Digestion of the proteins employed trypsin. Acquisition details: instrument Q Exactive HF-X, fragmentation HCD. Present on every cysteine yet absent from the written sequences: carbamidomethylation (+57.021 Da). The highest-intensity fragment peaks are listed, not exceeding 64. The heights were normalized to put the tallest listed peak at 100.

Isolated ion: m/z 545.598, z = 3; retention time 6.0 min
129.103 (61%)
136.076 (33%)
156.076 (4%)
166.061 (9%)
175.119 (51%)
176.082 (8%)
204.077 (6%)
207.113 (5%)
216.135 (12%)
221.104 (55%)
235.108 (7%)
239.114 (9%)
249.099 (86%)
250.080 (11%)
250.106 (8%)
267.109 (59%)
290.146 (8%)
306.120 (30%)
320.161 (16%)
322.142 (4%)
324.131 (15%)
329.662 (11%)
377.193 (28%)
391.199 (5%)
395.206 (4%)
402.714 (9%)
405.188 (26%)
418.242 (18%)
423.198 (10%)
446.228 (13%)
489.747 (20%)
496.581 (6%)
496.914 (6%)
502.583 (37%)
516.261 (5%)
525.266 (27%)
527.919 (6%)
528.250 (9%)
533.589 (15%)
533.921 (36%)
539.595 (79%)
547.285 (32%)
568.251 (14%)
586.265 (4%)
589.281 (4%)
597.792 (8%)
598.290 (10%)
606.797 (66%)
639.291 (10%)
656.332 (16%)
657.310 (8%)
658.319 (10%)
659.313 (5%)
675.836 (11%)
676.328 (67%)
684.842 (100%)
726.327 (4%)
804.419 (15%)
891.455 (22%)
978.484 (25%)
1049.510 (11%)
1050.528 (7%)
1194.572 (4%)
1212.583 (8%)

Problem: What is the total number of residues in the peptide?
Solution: 14 residues in total.

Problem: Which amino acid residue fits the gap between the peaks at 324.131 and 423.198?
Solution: gap=99.067; residue=valine (V); residue mass=99.068

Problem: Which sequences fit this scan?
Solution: EHGVYASSKEEKDR 99%

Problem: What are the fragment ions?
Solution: 136.076: Y immonium | 175.119: y1 | 207.113: int. YA-CO | 216.135: int. SK | 235.108: int. YA | 239.114: a2 | 249.099: b2-H2O | 267.109: b2 | 290.146: y2 | 306.120: b3-H2O | 320.161: int. GVY | 322.142: int. YAS | 324.131: b3 | 329.662: y5-H2O++ | 391.199: int. GVYA | 395.206: a4 | 402.714: y6++ | 405.188: b4-H2O | 418.242: y3 | 423.198: b4 | 446.228: y7++ | 489.747: y8++ | 502.583: y13+++ | 516.261: y9-H2O++ | 525.266: y9++ | 539.595: parent-H2O+++ | 547.285: y4 | 568.251: b5-H2O | 586.265: b5 | 597.792: y10-H2O++ | 598.290: y10-NH3++ | 606.797: y10++ | 639.291: b6-H2O | 656.332: y11++ | 658.319: y5-H2O | 675.836: y12-H2O++ | 676.328: y5 | 684.842: y12++ | 726.327: b7-H2O | 804.419: y6 | 891.455: y7 | 978.484: y8 | 1194.572: y10-H2O | 1212.583: y10